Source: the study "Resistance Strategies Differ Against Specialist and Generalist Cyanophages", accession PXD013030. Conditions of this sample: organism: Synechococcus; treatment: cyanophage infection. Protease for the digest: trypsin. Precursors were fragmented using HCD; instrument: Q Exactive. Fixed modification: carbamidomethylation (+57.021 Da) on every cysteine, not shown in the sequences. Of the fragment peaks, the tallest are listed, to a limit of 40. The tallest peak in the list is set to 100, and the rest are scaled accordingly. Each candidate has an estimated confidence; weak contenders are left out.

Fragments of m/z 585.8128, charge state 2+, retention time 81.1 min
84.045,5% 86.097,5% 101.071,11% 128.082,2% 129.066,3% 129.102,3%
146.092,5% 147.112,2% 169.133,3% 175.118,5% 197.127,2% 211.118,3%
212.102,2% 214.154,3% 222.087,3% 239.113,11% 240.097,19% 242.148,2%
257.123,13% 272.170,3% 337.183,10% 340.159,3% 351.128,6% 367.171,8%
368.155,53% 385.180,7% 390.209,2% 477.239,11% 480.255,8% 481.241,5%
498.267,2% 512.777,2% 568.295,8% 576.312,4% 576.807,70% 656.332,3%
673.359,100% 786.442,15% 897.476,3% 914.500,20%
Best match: QQQLPVSTNR - 99%
Chemical formula: C48H83N17O17; Monoisotopic mass: 1169.6153 Da; Precursor mass error: -3.6 ppm; Observed mass: 1169.611 Da
Interpreted peaks: [(673.359, "y6+"), (576.807, "prec-H2O++"), (368.155, "b3-NH3+"), (914.500, "y8+"), (240.097, "b2-NH3+"), (786.442, "y7+"), (257.123, "b2+"), (101.071, "a1+"), (477.239, "y4+"), (239.113, "b2-H2O+"), (337.183, "y6++"), (367.171, "b3-H2O+"), (480.255, "b4-H2O+"), (385.180, "b3+"), (481.241, "b4-NH3+"), (175.118, "y1+"), (84.045, "Imm-Q-NH3"), (86.097, "Imm-L/I"), (576.312, "y5+"), (656.332, "y6-NH3+"), (169.133, "int(PV-CO)"), (214.154, "int(QL-CO)"), (897.476, "y8-NH3+"), (242.148, "int(QL)"), (498.267, "b4+"), (512.777, "y9-H2O++"), (390.209, "y3+"), (197.127, "int(PV)")]